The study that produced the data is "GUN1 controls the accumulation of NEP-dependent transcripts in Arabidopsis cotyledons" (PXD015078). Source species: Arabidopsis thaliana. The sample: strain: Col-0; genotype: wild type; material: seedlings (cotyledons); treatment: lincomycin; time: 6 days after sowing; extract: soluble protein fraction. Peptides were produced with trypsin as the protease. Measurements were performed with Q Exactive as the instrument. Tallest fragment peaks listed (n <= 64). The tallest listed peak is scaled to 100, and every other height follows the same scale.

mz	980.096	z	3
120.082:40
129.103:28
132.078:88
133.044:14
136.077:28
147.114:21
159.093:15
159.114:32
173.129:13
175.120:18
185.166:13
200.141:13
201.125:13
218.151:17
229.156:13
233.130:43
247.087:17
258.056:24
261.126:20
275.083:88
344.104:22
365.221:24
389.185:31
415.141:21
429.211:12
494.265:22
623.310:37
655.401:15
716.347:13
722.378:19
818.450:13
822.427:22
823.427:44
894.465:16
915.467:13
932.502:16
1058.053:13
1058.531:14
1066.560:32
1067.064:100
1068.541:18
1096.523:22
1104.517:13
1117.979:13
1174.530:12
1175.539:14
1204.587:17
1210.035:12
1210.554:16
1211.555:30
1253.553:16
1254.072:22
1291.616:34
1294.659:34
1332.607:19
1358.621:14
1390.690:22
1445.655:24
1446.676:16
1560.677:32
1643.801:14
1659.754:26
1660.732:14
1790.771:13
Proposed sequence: NC(+57.02)SASALSYGHMVDSFDDSATVEEFAK [99%]
Backbone bonds with an ion: 17 of 26
Measured neutral mass: 2937.266 Da
Residues whose order the peaks leave open: N1-C2, S3-A6, S8-M12, D18-S19
Matched peaks:
mz,ion
275.083,b2
823.427,y7
120.082,imm F
623.310,y5
1560.677,y14
1211.555,y11
129.103,y1-H2O
136.077,imm Y
1659.754,y15
258.056,b2-NH3
1445.655,y13
365.221,y3
494.265,y4
1096.523,y10
344.104,b3-H2O
415.141,b4-H2O
147.114,y1
1332.607,y25^2+
722.378,y6
218.151,y2
247.087,a2
894.465,y8
1358.621,y12
133.044,imm C(cam)
1117.979,y20^2+
200.141,y2-H2O
201.125,y2-NH3
1174.530,y21^2+